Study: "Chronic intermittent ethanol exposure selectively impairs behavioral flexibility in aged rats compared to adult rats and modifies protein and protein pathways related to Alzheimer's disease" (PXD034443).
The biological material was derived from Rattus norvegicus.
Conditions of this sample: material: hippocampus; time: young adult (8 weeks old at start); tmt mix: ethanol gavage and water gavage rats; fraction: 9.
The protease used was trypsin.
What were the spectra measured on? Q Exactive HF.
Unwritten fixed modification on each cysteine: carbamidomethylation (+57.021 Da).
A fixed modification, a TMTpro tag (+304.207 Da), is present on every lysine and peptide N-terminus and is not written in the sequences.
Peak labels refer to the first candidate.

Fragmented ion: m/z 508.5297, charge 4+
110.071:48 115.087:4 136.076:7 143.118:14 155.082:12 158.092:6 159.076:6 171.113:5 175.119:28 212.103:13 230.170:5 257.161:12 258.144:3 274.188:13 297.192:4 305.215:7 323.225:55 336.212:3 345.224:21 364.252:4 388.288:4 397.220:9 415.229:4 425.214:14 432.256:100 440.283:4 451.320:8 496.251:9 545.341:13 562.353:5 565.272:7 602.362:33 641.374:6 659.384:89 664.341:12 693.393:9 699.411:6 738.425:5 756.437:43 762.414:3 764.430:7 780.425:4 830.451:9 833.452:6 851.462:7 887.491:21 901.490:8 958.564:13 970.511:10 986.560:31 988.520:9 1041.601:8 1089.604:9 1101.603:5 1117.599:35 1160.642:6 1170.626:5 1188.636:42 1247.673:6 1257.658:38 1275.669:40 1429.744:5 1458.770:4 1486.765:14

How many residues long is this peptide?
Peptide length = 18 residues.

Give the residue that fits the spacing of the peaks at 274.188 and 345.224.
The difference is 71.036, which corresponds to alanine (A), residue mass 71.037.

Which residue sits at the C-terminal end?
It is arginine (R).

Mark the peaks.
175.119 (y1) | 274.188 (y2) | 345.224 (y3) | 432.256 (y4) | 545.341 (y5) | 602.362 (y6) | 659.384 (y7) | 756.437 (y8) | 887.491 (b6) | 986.560 (b7) | 1117.599 (b8) | 1188.636 (b9) | 1275.669 (b10) | 1429.744 (b12) | 1486.765 (b13) | 158.092 (y1-17) | 257.161 (y2-17) | 415.229 (y4-17) | 641.374 (y7-18) | 738.425 (y8-18) | 1170.626 (b9-18) | 1257.658 (b10-18) | 364.252 (a1) | 958.564 (a7) | 1089.604 (a8) | 1160.642 (a9) | 1247.673 (a10) | 1458.770 (a13) | 143.118 (int(GL-28)) | 155.082 (int(PG)) | 159.076 (int(AS)) | 171.113 (int(GL)) | 212.103 (int(PGG)) | 258.144 (int(ASV)) | 110.071 (immonium H) | 305.215 (tag ion)

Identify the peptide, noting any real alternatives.
SSLHASVMASPGGLSAVR, 0.99